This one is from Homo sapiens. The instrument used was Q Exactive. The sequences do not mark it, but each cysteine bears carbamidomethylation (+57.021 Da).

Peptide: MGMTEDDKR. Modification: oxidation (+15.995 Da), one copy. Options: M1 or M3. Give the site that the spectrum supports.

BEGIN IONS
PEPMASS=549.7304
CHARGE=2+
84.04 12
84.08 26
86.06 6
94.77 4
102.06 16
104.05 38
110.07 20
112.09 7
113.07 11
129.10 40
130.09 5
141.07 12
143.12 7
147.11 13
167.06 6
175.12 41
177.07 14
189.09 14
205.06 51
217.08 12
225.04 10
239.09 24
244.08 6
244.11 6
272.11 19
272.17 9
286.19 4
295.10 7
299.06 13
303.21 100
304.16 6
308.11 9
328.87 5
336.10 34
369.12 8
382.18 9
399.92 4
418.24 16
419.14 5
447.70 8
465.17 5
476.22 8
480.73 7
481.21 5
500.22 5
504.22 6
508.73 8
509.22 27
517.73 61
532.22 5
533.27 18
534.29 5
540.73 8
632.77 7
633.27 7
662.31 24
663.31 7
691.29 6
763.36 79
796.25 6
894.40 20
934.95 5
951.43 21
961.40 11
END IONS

Site: M1. Peptide: M(+15.99)GMTEDDKR. The assignment to M1 agrees with b2 at 205.06, y7 at 894.40 and y8 at 951.43, while the assignment to M3 does not.

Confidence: 99%
Peak labels: [(175.12, "y1"), (303.21, "y2"), (418.24, "y3"), (533.27, "y4"), (662.31, "y5"), (763.36, "y6"), (382.18, "y6 2+"), (894.40, "y7"), (447.70, "y7 2+"), (951.43, "y8"), (476.22, "y8 2+"), (205.06, "b2"), (336.10, "b3"), (796.25, "b7"), (286.19, "y2-NH3"), (141.07, "b2-CH4SO"), (272.11, "b3-CH4SO"), (419.14, "b4-H2O"), (177.07, "a2"), (308.11, "a3"), (517.73, "prec-CH4SO 2+"), (84.04, "imm(E-H2O)"), (84.08, "imm(K-NH3)"), (102.06, "imm(E)"), (104.05, "imm(M)"), (112.09, "imm(R-NH3)"), (663.31, "y5 iso1")]